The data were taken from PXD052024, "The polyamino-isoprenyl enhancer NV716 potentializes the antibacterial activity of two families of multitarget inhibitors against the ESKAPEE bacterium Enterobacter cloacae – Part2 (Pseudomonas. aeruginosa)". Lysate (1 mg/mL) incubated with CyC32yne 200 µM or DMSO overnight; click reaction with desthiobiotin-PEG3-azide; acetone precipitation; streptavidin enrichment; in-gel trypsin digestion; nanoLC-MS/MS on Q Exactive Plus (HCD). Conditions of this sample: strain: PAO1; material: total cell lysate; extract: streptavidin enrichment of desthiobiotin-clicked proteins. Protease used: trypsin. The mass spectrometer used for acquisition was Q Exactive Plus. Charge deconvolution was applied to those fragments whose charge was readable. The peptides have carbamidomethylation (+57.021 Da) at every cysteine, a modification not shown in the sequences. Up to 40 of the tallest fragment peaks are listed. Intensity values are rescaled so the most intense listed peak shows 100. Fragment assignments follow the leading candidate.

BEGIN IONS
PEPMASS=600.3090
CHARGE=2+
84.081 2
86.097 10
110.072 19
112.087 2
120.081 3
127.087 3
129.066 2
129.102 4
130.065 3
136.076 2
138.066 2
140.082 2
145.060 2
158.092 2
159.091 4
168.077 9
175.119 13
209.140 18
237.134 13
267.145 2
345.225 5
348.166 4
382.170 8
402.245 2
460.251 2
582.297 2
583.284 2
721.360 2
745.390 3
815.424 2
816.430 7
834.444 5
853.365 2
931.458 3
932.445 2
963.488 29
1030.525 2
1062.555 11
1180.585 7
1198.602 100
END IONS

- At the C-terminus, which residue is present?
  Arginine, symbol R.

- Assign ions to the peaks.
  175.119 y1, 721.360 y6, 834.444 y7, 963.488 y8, 1062.555 y9, 237.134 b2, 158.092 y1-NH3, 816.430 y7-H2O, 348.166 b3-H2O, 209.140 a2, 86.097 Imm-L/I, 110.072 Imm-H, 112.087 Imm-R-NH3, 120.081 Imm-F

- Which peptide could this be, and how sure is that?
  HVEIQVFGDR (0.99)

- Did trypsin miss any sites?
  None present.

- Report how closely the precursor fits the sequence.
  The theoretical m/z is 600.3120, which gives an error of -5.0 ppm.

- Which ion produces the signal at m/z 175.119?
  The ion y1 accounts for m/z 175.119: the last residue (R), charge 1+.